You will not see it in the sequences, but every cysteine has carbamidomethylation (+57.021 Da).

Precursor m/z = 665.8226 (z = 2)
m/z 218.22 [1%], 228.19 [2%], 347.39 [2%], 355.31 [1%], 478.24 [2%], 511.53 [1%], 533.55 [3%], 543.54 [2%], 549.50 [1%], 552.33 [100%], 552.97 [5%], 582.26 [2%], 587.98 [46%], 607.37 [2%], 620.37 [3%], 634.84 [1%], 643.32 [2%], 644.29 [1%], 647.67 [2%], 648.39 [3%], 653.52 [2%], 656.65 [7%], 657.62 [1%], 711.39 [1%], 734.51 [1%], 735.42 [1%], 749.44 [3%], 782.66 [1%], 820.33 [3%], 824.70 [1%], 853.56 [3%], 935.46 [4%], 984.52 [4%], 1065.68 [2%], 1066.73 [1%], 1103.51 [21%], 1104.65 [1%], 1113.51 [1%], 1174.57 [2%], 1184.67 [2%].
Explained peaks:
y(2) 218.22
y(3) 347.39
y(4) 478.24
y(6) 620.37
y(7) 749.44
y(8) 820.33
y(9) 935.46
y(11) 1103.51
y(11)++ 552.33
y(12)++ 587.98
b(3) 228.19
b(7) 582.26
b(8) 711.39
b(10) 853.56
b(11) 984.52
b(12) 1113.51
y(11) M+1 1104.65
What it could be:
#1 GVAPADAEAAMEAK 99%
Modified residues: none; Molecular formula: C55H91N15O21S; Cleavages seen: 9 of 13; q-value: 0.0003; Precursor neutral mass: 1329.631 Da; Order not fixed by the main ion series: G1-V2, P4-A5, A13-K14

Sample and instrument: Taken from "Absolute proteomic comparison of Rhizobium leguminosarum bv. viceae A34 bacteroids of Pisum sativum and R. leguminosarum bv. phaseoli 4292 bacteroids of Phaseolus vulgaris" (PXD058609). Bacteroid proteomes of near isogenic Rhizobium leguminosarum strains were compared between pea nodules (bv. viciae A34) and common bean nodules (bv. phaseoli 4292). Absolute protein abundance was measured with a Hi3 spike-in standard, using three biological replicates each run three times. The digesting enzyme was trypsin. For these measurements the instrument was LTQ Orbitrap and fragmentation was done by CID. The fragment scans are low resolution (about ±0.5 m/z).